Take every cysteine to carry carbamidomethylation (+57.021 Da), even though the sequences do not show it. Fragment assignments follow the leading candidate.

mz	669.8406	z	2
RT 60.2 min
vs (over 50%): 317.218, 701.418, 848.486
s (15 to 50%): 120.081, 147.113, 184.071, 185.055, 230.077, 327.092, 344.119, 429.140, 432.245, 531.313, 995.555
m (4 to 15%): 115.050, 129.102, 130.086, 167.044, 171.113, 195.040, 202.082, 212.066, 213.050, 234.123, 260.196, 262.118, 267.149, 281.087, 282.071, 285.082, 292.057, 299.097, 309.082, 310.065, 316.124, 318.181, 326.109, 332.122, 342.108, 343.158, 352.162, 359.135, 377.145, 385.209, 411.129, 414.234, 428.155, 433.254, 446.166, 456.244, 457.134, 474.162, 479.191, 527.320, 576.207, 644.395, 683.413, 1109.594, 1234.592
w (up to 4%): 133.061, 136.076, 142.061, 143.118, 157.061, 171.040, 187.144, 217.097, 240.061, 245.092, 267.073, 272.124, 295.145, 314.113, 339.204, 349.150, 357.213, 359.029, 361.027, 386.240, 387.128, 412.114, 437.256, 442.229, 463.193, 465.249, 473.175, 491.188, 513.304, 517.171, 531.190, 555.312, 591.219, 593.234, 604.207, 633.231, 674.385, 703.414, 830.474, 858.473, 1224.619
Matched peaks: 147.113 -> y1 +K | 260.196 -> y2 +L | 317.218 -> y3 +G | 432.245 -> y4 +D | 531.313 -> y5 +V | 644.395 -> y6 +L | 701.418 -> y7 +G | 848.486 -> y8 +F | 995.555 -> y9 +F | 1109.594 -> y10 +N | 1224.619 -> y11 +D | 230.077 -> b2 +ND | 344.119 -> b3 +N | 491.188 -> b4 +F | 129.102 -> y1-H2O | 130.086 -> y1-NH3 | 414.234 -> y4-H2O | 513.304 -> y5-H2O | 683.413 -> y7-H2O | 830.474 -> y8-H2O | 212.066 -> b2-H2O | 213.050 -> b2-NH3 | 326.109 -> b3-H2O | 327.092 -> b3-NH3 | 473.175 -> b4-H2O | 474.162 -> b4-NH3 | 202.082 -> a2 | 316.124 -> a3 | 463.193 -> a4 | 143.118 -> GL-CO internal | 171.113 -> GL internal | 234.123 -> NF-CO internal | 262.118 -> NF internal | 267.149 -> FF-CO internal | 272.124 -> VDG internal | 295.145 -> FF internal | 318.181 -> FGL internal | 352.162 -> FFG internal | 377.145 -> DNF internal | 385.209 -> GLVD internal | 465.249 -> FFGL internal | 120.081 -> immonium F
Top candidate: NDNFFGLVDGLK
Probability: 0.70
Alternatives: NNDFFGLVDGLK, probability 0.05
Two adjacent residues could be the other way round.

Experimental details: Digestion enzyme: trypsin. Peptides were fragmented with HCD and the spectra were recorded on Q Exactive.